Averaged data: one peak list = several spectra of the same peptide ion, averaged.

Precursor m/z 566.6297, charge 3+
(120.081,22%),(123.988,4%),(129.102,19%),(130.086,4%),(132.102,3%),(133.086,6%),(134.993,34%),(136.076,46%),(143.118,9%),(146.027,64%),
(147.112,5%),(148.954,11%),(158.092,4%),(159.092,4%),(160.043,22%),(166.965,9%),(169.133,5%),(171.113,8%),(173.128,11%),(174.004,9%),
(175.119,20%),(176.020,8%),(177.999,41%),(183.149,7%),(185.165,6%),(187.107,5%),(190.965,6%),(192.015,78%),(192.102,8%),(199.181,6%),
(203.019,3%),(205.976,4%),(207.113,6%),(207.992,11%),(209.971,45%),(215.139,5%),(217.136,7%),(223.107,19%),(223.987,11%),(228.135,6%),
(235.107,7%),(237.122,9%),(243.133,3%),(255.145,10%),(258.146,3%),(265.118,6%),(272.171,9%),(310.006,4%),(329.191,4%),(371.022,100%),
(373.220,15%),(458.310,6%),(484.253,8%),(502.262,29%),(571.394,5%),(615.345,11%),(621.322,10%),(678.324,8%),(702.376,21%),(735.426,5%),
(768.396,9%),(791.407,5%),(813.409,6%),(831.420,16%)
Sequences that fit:
1. YTVKEFVESLETPR (very strong, 99%)
Modifications: none; Formula: C77H120N18O25; Taxon: Escherichia coli
Interpreted peaks:
(120.081,22%) immonium F,(123.988,4%) none,(129.102,19%) none,(130.086,4%) none,(132.102,3%) none,(133.086,6%) none,(134.993,34%) none,(136.076,46%) immonium Y,(143.118,9%) none,(146.027,64%) none,
(147.112,5%) none,(148.954,11%) none,(158.092,4%) y_1-NH3,(159.092,4%) none,(160.043,22%) none,(166.965,9%) none,(169.133,5%) none,(171.113,8%) none,(173.128,11%) none,(174.004,9%) none,
(175.119,20%) y_1,(176.020,8%) none,(177.999,41%) none,(183.149,7%) none,(185.165,6%) none,(187.107,5%) none,(190.965,6%) none,(192.015,78%) none,(192.102,8%) none,(199.181,6%) none,
(203.019,3%) none,(205.976,4%) none,(207.113,6%) none,(207.992,11%) none,(209.971,45%) none,(215.139,5%) none,(217.136,7%) none,(223.107,19%) none,(223.987,11%) none,(228.135,6%) none,
(235.107,7%) none,(237.122,9%) a_2,(243.133,3%) none,(255.145,10%) y_2-NH3,(258.146,3%) none,(265.118,6%) b_2,(272.171,9%) y_2,(310.006,4%) none,(329.191,4%) none,(371.022,100%) none,
(373.220,15%) y_3,(458.310,6%) none,(484.253,8%) y_4-H2O,(502.262,29%) y_4,(571.394,5%) none,(615.345,11%) y_5,(621.322,10%) b_5,(678.324,8%) none,(702.376,21%) y_6,(735.426,5%) none,
(768.396,9%) b_6,(791.407,5%) none,(813.409,6%) y_7-H2O,(831.420,16%) y_7

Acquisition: The sample was sourced from Escherichia coli. Fragmentation method: HCD.